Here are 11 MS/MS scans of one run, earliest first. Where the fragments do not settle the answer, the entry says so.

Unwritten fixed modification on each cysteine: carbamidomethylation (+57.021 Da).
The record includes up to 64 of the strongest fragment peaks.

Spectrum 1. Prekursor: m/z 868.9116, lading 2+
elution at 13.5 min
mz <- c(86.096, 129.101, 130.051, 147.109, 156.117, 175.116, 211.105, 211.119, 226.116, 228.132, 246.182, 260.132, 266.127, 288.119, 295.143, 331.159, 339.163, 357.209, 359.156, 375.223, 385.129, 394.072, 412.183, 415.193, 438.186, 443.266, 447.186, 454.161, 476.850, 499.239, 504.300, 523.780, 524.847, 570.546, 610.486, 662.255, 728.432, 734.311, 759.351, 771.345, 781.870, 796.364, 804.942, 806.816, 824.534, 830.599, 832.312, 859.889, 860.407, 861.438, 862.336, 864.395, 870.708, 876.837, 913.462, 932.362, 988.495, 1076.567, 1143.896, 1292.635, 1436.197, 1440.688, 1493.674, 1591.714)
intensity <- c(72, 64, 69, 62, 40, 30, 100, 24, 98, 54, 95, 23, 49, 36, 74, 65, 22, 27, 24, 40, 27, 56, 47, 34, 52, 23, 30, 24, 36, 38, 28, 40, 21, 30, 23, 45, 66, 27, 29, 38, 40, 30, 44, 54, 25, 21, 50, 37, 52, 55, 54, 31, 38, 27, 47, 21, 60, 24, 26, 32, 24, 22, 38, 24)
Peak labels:
147.109 y1 +K
246.182 y2 +V
375.223 y3 +E
1493.674 y14
331.159 b3 +DKS
662.255 b6 +DSE
862.336 b8 +AE
129.101 y1-H2O
357.209 y3-H2O
226.116 b2-H2O
932.362 b9-NH3
859.889 parent-H2O++
860.407 parent-NH3++
288.119 int(SEA)
86.096 Imm-L/I
Call: DKSDSEAESTALQEVK - 0.90
Modified residues: none
Molecular formula: C70H117N19O32
Monoisotopic mass: 1735.8112 Da
Taxon: Equus caballus

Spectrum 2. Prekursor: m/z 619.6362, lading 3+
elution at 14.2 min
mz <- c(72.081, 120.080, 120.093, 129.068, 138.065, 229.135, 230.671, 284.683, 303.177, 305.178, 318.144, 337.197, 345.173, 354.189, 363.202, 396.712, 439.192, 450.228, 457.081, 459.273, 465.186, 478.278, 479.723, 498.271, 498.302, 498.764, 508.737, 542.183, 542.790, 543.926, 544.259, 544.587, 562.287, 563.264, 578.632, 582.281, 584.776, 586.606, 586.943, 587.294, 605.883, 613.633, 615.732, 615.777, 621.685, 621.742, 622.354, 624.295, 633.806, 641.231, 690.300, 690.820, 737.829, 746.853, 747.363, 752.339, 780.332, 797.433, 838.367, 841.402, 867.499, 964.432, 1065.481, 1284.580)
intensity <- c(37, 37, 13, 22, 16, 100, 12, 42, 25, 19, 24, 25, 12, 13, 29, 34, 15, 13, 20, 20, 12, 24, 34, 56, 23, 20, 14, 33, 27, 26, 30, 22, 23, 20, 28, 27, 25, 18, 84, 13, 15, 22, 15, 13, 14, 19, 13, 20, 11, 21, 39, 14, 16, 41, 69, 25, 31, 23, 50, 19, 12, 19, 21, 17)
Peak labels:
303.177 y2 +QR
459.273 y3 +R
345.173 y5++ +DD
508.737 y8++ +PTE
582.281 y9++ +F
690.300 y11++ +DT
746.853 y12++ +L
543.926 y13+++ +H
586.606 y15+++ +GA
478.278 b5
584.776 b11++
624.295 y10-NH3++
690.820 b13-H2O++
613.633 parent-H2O+++
72.081 Imm-V
120.080 Imm-F
544.259 y13+++ 13C
Call: VGAHLDTFPTEDDRQR - 0.90
Modified residues: none
Molecular formula: C78H121N25O28
Monoisotopic mass: 1855.8813 Da
Taxon: Equus caballus

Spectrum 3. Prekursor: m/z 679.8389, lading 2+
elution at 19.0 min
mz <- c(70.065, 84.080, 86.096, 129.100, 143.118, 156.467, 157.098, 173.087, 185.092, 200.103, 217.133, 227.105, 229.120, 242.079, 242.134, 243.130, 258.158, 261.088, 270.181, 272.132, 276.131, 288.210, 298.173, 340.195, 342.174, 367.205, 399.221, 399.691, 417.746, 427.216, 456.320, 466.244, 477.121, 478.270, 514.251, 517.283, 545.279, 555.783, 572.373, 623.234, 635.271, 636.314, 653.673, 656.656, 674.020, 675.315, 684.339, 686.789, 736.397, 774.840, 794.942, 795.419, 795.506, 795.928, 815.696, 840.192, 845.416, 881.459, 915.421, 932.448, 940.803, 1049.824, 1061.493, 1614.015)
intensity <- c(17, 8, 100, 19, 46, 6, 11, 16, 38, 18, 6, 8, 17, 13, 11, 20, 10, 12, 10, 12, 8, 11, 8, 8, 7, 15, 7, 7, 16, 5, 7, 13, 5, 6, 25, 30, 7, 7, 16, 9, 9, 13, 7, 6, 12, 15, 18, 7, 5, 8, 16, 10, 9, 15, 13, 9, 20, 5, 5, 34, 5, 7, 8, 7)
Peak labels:
845.416 y7
932.448 y8 +S
1061.493 y9 +E
636.314 y11++ +PL
185.092 b2 +SP
298.173 b3 +L
427.216 b4 +E
514.251 b5 +S
915.421 y8-NH3
157.098 a2
270.181 a3
399.221 a4
70.065 Imm-P
86.096 Imm-L/I
Call: SPLESPEAEMLR - 0.90
Modified residues: none
Molecular formula: C57H95N15O21S
Monoisotopic mass: 1357.6548 Da
Taxon: Equus caballus

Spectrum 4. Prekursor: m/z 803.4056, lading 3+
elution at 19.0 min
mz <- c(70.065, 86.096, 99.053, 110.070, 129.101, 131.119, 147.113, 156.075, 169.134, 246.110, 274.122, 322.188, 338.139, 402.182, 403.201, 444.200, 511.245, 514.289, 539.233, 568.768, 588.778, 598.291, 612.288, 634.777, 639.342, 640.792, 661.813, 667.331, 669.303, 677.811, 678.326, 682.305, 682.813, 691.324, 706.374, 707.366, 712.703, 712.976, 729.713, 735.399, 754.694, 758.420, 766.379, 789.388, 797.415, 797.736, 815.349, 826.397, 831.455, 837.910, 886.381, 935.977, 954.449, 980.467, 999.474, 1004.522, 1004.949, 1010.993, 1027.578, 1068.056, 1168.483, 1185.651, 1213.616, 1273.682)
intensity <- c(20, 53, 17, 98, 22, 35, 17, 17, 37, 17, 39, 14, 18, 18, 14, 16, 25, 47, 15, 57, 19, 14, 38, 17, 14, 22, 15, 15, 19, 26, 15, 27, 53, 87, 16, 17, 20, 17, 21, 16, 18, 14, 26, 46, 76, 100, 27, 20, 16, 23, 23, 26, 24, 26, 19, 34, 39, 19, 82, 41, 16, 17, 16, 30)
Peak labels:
147.113 y1 +K
831.455 y7
1027.578 y9 +PV
514.289 y9++
1185.651 y11 +GT
1068.056 y19++
274.122 b2 +LC
402.182 b3 +Q
539.233 b4 +H
815.349 b6 +FE
886.381 b7 +A
999.474 b8 +L
568.768 b9++ +H
612.288 b10++ +S
640.792 b11++ +G
691.324 b12++ +T
789.388 b14++ +PV
129.101 y1-H2O
682.305 b12-H2O++
682.813 b12-NH3++
511.245 a4
797.415 parent-H2O+++
797.736 parent-NH3+++
246.110 int(SGT)
322.188 int(ALH)
639.342 int(PVTNNL)
70.065 Imm-P
86.096 Imm-L/I
110.070 Imm-H
Call: LCQHFEALHSGTPVTNNLLEK - 0.99
Modified residues: only the fixed ones
Molecular formula: C105H166N30O33S
Monoisotopic mass: 2407.1954 Da
Taxon: Equus caballus

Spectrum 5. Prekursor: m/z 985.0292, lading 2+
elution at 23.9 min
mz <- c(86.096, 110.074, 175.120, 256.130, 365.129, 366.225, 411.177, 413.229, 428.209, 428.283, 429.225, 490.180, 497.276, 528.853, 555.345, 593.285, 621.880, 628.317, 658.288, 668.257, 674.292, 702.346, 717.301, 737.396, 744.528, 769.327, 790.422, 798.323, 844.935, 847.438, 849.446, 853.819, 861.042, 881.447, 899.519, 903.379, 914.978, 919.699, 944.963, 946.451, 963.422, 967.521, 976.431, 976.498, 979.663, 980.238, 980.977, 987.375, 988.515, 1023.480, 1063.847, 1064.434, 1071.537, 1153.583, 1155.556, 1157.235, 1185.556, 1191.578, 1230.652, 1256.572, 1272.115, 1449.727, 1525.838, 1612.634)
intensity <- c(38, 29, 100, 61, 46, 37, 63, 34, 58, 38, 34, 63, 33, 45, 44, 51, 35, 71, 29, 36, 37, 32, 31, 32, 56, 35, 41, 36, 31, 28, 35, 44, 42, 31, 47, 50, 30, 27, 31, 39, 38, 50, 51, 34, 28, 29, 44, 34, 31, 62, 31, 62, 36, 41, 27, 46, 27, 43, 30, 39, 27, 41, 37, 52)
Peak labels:
175.120 y1 +R
790.422 y6
847.438 y7 +G
1071.537 y9 +SH
1525.838 y13
849.446 y15++ +AT
1153.583 y10-NH3
976.498 parent-NH3++
86.096 Imm-L/I
110.074 Imm-H
Call: LGTATLLEVSHGLCTLQR - 0.90
Modified residues: only the fixed ones
Molecular formula: C84H145N25O27S
Monoisotopic mass: 1968.0462 Da
Taxon: Equus caballus

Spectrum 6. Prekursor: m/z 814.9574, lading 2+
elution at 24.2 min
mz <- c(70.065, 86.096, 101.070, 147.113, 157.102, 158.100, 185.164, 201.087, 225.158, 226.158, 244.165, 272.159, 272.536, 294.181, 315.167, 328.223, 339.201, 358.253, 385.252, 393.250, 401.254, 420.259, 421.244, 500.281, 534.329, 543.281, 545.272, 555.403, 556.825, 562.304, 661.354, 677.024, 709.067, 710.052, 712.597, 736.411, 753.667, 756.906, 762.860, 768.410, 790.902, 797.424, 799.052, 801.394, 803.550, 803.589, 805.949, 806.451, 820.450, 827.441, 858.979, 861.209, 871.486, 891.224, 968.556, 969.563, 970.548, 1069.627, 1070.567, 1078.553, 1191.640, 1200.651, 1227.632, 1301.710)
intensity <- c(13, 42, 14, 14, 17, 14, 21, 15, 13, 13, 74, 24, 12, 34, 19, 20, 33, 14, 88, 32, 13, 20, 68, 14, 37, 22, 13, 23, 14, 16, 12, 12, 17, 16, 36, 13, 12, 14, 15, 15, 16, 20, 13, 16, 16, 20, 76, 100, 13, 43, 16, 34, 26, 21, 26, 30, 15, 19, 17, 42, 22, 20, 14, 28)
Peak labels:
147.113 y1 +K
244.165 y2 +P
1078.553 y10
1191.640 y11 +I
339.201 b3 +QPL
420.259 b4-H2O
421.244 b4-NH3
534.329 b5-NH3
101.070 a1
805.949 parent-H2O++
806.451 parent-NH3++
70.065 Imm-P
86.096 Imm-L/I
Call: QPLVIYSSPGVMLPK - 0.90
Modified residues: none
Molecular formula: C76H125N17O20S
Monoisotopic mass: 1627.9008 Da
Taxon: Equus caballus

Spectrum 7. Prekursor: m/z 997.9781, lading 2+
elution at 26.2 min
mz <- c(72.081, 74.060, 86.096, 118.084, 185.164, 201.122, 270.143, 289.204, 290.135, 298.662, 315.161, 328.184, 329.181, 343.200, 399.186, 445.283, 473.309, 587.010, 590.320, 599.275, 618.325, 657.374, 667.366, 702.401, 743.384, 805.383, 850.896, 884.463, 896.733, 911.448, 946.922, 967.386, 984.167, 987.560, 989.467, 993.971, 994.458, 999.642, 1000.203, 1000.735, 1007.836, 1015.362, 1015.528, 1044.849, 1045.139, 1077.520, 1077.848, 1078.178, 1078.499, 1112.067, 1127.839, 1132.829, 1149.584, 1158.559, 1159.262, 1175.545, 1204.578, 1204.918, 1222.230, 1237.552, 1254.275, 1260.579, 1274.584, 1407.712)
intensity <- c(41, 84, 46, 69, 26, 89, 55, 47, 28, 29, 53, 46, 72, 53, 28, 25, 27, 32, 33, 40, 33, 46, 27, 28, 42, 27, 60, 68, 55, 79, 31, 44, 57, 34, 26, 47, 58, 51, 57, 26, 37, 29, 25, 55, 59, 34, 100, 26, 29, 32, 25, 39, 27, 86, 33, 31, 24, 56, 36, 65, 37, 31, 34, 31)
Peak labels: nothing assigned
Call: no confident match

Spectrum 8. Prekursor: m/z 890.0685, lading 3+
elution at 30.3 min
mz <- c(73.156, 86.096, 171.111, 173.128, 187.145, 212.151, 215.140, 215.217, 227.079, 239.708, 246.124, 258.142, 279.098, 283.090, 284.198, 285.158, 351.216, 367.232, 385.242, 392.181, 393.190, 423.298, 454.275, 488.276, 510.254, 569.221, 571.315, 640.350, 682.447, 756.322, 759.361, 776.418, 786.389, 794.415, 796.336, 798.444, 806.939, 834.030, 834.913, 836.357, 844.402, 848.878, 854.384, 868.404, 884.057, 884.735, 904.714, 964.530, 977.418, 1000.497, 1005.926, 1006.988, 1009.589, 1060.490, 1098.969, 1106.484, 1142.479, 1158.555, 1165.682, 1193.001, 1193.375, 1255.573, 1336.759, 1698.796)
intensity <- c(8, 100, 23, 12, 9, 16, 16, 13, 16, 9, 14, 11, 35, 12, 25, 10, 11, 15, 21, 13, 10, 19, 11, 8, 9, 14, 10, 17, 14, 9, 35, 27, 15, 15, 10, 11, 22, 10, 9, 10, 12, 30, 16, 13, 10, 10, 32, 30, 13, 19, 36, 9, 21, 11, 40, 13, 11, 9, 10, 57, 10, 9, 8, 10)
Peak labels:
488.276 y4
854.384 y13++
977.418 y15++ +DM
1005.926 y16++ +G
1098.969 y17++ +W
1142.479 y18++ +S
1193.001 y19++ +T
171.111 b2 +GL
284.198 b3 +I
385.242 b4 +T
367.232 b4-H2O
454.275 b5-H2O
640.350 b6-H2O
884.057 parent-H2O+++
86.096 Imm-L/I
Call: GLITSWGDMEIMWNHMYDNNLK - 0.90
Modified residues: none
Molecular formula: C118H174N30O35S3
Monoisotopic mass: 2667.1920 Da
Taxon: Equus caballus

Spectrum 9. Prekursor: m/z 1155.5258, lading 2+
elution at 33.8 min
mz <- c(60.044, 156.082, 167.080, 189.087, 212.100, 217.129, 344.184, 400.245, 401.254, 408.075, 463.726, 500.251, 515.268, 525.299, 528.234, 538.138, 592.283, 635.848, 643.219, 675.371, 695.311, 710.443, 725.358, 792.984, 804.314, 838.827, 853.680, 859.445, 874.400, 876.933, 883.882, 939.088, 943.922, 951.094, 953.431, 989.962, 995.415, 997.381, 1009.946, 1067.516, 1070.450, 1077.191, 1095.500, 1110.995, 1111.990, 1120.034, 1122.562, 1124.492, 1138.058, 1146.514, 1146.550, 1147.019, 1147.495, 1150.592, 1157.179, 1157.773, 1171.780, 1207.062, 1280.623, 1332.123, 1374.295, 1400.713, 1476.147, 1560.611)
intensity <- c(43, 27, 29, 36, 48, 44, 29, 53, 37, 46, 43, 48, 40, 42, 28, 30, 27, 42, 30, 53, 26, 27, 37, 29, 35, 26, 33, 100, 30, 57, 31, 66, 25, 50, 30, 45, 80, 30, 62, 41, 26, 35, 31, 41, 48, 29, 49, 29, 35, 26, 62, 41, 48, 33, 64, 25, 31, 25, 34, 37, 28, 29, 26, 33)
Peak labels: nothing assigned
Call: not identified

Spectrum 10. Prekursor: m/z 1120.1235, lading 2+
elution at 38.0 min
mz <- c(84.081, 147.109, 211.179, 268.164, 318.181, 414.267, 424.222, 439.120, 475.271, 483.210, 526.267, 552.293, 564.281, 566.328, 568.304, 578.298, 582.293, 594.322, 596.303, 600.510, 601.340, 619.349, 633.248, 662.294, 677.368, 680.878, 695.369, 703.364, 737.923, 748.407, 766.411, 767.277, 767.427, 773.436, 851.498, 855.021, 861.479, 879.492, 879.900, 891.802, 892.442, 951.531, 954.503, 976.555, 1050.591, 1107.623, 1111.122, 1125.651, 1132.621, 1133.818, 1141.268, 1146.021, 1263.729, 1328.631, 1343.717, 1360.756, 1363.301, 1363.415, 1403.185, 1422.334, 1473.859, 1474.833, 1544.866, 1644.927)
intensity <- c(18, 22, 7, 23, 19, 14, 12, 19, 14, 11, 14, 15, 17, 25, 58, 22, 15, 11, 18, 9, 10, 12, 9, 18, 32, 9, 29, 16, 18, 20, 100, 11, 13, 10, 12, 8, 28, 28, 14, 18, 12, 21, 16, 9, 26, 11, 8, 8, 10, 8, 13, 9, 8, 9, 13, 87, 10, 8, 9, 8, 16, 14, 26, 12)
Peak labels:
147.109 y1 +K
951.531 y8
1050.591 y9 +V
1107.623 y10 +G
1263.729 y12 +GV
1360.756 y13 +P
680.878 y13++
1473.859 y14 +L
1544.866 y15 +A
596.303 b5
695.369 b6 +V
766.411 b7 +A
879.492 b8 +L
976.555 b9 +P
1132.621 b11 +GV
1343.717 y13-NH3
268.164 b3-H2O
578.298 b5-H2O
677.368 b6-H2O
748.407 b7-H2O
861.479 b8-H2O
851.498 a8
1111.122 parent-H2O++
318.181 int(FVA)
84.081 Imm-K-NH3
Call: ALTYFVALPGVGVSMLNVFLK - 0.90
Modified residues: none
Molecular formula: C108H171N23O26S
Monoisotopic mass: 2238.2486 Da
Taxon: Equus caballus

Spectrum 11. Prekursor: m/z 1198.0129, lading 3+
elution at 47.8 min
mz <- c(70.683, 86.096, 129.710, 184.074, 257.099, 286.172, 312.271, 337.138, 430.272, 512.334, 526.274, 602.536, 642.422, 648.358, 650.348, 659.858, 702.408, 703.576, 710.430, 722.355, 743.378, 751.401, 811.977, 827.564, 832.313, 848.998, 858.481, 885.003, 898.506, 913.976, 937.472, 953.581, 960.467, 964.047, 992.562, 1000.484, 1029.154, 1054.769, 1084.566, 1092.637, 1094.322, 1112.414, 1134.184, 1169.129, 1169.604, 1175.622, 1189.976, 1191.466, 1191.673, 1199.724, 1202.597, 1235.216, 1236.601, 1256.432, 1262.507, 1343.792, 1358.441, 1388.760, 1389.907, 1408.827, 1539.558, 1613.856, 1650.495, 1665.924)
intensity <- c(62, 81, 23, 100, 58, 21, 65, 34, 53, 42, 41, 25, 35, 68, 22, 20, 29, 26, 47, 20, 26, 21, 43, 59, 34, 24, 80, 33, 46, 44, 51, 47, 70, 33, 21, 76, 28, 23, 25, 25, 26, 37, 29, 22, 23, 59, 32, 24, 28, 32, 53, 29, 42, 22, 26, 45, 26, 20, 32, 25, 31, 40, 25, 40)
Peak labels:
722.355 y6
1665.924 y15
1343.792 y25++
964.047 b18++
992.562 b19++ +G
898.506 b17-H2O++
86.096 Imm-L/I
Call: MFGVSLRDPSLLLAITVIGVTVLLFTLKSMNSR - 0.60

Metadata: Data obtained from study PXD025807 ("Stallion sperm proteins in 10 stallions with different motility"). Material from Equus caballus was analysed. The sample: material: spermatozoa; method: reversed-phase UHPLC, positive ESI, Q-TOF, auto MS/MS, label-free. Digestion protease: trypsin. The fragments were produced by CID.